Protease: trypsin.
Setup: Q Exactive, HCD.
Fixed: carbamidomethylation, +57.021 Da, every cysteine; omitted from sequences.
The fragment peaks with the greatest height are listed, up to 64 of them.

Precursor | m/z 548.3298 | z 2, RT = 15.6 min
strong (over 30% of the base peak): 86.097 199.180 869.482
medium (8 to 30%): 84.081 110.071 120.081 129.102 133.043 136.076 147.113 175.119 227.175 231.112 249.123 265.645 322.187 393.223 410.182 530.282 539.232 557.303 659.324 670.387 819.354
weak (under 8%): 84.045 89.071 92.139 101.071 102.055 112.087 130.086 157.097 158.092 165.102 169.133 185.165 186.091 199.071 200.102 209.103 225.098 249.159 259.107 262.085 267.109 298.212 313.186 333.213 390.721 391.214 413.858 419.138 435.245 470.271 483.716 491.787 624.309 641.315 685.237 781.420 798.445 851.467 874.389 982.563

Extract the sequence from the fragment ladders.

Precursor neutral mass is 1094.645 Da (m/z 548.3298, charge state 2+).

y fragments, read from the C-terminus, starting with one water and one proton (19.018):
y1 147.113: +128.095 = K
y3 333.213: +186.100 = possibly S + V
y4 470.271: +137.058 = H
y5 557.303: +87.032 = S
y6 670.387: +113.084 = L/I
y7 798.445: +128.058 = Q
y8 869.482: +71.037 = A
y9 982.563: +113.081 = L/I
From the last y ion to the whole peptide (MH+): 113.09 = L/I

With a proton (1.007) as the starting point, the b ladder from the N-terminus reads:
b2 227.175: +226.168 = possibly L/I + L/I
b3 298.212: +71.037 = A

Combined: LLAQLSH[gap 186.100]K. These steps give only the mass of each gap. L is written for L/I.

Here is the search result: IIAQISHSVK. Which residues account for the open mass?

SV weighs 186.100, for the gap of 186.100.
The whole peptide comes to 1094.645 Da, against 1094.645 measured.

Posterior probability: 99%
Identified fragments:
Q-17 immonium	84.045
K-17 immonium	84.081
L/I immonium	86.097
Q immonium	101.071
H immonium	110.071
y1-18	129.102
y1-17	130.086
y1	147.113
a2	199.180
AQ internal	200.102
SH internal	225.098
b2	227.175
b3	298.212
IAQ internal	313.186
y3	333.213
y7-18(2+)	390.721
y7-17(2+)	391.214
y8(2+)	435.245
y4	470.271
y9(2+)	491.787
y5	557.303
y6	670.387
y7-17	781.420
y7	798.445
y8-18	851.467
y8	869.482
y9	982.563
Another precursor seems to contribute: EFCEHAFR [z=2] - y1 175.119, y2 322.187, y3 393.223, y4 530.282, y5 659.324, y6 819.354